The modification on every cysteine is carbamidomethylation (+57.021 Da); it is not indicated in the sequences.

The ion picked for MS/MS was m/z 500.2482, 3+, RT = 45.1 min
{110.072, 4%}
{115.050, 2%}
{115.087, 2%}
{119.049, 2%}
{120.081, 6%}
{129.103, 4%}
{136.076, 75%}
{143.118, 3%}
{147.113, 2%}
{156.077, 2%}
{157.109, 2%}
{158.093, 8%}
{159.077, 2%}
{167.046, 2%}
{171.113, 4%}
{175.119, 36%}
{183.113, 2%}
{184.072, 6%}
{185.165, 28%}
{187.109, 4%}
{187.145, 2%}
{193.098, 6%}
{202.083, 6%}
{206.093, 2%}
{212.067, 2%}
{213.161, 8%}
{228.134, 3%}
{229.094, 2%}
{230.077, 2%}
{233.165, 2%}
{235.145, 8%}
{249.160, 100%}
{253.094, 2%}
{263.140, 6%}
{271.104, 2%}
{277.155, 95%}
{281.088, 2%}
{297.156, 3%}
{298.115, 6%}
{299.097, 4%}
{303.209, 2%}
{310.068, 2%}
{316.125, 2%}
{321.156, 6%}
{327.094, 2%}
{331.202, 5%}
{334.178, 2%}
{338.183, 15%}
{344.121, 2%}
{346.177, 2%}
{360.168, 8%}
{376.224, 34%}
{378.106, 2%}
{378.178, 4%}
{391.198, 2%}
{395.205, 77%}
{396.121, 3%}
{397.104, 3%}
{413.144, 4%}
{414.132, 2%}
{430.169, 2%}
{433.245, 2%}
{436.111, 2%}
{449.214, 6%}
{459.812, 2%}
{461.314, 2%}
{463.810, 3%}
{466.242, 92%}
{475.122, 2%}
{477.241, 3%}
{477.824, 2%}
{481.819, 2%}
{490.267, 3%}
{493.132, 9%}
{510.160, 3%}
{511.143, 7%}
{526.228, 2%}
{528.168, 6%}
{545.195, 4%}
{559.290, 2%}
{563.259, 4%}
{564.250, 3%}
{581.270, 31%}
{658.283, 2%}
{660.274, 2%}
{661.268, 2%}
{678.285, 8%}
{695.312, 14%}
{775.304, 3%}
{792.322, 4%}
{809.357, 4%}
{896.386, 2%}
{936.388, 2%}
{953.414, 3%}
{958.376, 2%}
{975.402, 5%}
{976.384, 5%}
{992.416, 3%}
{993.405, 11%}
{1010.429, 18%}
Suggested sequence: LYVIGGSNNDAGYR
Reliability: 0.99
Modified residues: none
Formula: C65H99N19O22
Precursor error: +1.0 ppm
Explained intensity: 81%
From protein: Kelch-like protein 22 (KLHL22, Q53GT1)
Position in protein: 495-508
Organism: Homo sapiens
Neutral mass: 1497.723 Da
Order not shown by the fragments: L1-Y2
Ions assigned: {"175.12": "y(1)", "338.18": "y(2)", "395.21": "y(3)", "466.24": "y(4)", "581.27": "y(5)", "695.31": "y(6)", "809.36": "y(7)", "896.39": "y(8)", "953.41": "y(9)", "1010.43": "y(10)", "277.16": "b(2)", "376.22": "b(3)", "157.11": "y(1)-H2O", "158.09": "y(1)-NH3", "321.16": "y(2)-NH3", "378.18": "y(3)-NH3", "449.21": "y(4)-NH3", "563.26": "y(5)-H2O", "678.29": "y(6)-NH3", "792.32": "y(7)-NH3", "936.39": "y(9)-NH3", "992.42": "y(10)-H2O", "993.41": "y(10)-NH3", "249.16": "a(2)", "115.05": "int(GG)", "143.12": "int(IG-CO)", "171.11": "int(IG)", "184.07": "int(SN-H2O)", "185.17": "int(VI-CO)", "202.08": "int(SN)", "213.16": "int(VI)", "228.13": "int(IGG)", "229.09": "int(NN)", "230.08": "int(ND)", "235.15": "int(YV-CO)", "263.14": "int(YV)", "298.12": "int(SNN-H2O)", "316.13": "int(SNN)", "344.12": "int(NND)", "433.25": "int(YVIG)", "136.08": "imm Y"}

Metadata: The sample was sourced from Homo sapiens. The protease used was trypsin. Peptides were fragmented with HCD.